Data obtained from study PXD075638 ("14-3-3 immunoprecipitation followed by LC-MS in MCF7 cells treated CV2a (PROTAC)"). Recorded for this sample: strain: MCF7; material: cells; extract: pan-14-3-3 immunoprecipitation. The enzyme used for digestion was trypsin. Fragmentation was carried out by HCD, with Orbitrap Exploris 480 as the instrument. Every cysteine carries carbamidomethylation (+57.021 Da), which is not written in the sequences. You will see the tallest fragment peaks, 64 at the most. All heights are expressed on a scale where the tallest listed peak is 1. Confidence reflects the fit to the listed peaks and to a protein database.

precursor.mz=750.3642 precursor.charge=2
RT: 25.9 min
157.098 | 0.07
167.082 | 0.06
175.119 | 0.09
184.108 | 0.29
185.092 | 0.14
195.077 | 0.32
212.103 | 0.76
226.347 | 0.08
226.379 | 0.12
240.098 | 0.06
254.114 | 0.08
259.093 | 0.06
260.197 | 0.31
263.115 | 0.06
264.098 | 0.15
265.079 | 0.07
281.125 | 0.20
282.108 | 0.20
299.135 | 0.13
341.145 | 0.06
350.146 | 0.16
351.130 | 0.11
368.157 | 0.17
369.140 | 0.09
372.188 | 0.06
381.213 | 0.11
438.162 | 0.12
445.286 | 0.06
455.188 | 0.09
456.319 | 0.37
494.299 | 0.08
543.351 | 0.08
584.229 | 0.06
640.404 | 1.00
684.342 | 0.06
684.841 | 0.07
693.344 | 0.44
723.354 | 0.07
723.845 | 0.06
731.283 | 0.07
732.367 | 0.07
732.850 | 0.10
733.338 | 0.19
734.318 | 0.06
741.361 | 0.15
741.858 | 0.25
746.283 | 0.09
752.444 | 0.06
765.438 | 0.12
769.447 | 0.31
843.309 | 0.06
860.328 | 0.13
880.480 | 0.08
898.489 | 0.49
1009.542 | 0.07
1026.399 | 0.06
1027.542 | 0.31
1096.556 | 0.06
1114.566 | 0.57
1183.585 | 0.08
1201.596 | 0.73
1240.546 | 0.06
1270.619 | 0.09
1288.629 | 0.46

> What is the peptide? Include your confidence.
* NPSSSEEEPSPVLK - 99%

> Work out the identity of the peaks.
internal PS-CO (157.10); internal PS-H2O (167.08); a2+ (184.11); internal PS (185.09); b2-NH3+ (195.08); b2+ (212.10); internal EE (259.09); y2+ (260.20); b3-H2O+ (281.13); b3-NH3+ (282.11); b3+ (299.14); b4-H2O+ (368.16); b4-NH3+ (369.14); internal PSPV (381.21); b5-H2O+ (455.19); y4+ (456.32); internal PSPVL (494.30); y5+ (543.35); b6-H2O+ (584.23); y6+ (640.40); y13-H2O++ (684.34); y13-H2O++ M+1 (684.84); y13++ (693.34); b7+ (731.28); parent-H2O++ (741.36); parent-NH3++ (741.86); y7+ (769.45); b8-NH3+ (843.31); b8+ (860.33); y8-H2O+ (880.48); y8+ (898.49); b10-H2O+ (1026.40); y9+ (1027.54); y10-H2O+ (1096.56); y10+ (1114.57); y11-H2O+ (1183.59); y11+ (1201.60); b12+ (1240.55); y12-H2O+ (1270.62); y12+ (1288.63)

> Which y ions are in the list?
y2, y4, y5, y6, y7, y8, y9, y10, y11, y12 and y13.